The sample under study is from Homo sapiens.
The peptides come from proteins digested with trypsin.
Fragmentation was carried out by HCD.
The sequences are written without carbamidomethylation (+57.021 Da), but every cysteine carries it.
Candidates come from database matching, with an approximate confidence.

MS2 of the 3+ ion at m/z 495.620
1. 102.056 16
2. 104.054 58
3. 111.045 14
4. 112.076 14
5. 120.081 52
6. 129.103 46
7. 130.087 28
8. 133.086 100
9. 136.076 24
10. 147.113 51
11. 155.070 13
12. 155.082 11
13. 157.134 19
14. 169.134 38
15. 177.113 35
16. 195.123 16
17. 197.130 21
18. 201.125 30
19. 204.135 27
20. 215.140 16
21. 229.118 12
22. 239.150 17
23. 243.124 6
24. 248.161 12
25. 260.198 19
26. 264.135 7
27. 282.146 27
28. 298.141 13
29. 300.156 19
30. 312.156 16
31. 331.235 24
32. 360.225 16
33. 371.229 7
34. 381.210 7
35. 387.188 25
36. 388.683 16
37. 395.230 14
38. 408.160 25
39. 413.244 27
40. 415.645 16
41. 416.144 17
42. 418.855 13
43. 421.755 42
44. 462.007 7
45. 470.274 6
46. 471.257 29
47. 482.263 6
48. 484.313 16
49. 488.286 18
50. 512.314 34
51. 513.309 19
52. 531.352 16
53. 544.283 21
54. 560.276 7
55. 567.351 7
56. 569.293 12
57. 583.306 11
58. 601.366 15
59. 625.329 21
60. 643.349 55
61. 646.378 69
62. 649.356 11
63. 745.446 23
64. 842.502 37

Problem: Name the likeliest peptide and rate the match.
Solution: VPTTLMPVN[Deamidated]TVALK
ID confidence: very strong
Close rivals: none found

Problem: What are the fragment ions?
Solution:
104.054,immonium M
129.103,y_1-H2O
130.087,y_1-NH3
147.113,y_1
169.134,a_2
197.130,b_2
260.198,y_2
282.146,internal PTT-H2O
300.156,internal PTT
312.156,internal PVN[Deamidated]
331.235,y_3
381.210,b_4-H2O
387.188,internal N[Deamidated]TVA
413.244,y_8-NH3++
421.755,y_8++
484.313,a_5
512.314,b_5
531.352,y_5
544.283,internal PTTLM
643.349,b_6
646.378,y_6
745.446,y_7
842.502,y_8

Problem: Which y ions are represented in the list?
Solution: y1, y2, y3, y5, y6, y7 and y8.

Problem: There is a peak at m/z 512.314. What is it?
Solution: The identity of the m/z 512.314 peak is b_5: the first 5 residues (VPTTL), charge 1+.

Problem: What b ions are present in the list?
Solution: b2, b5 and b6.

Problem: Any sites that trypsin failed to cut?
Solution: No missed cleavages.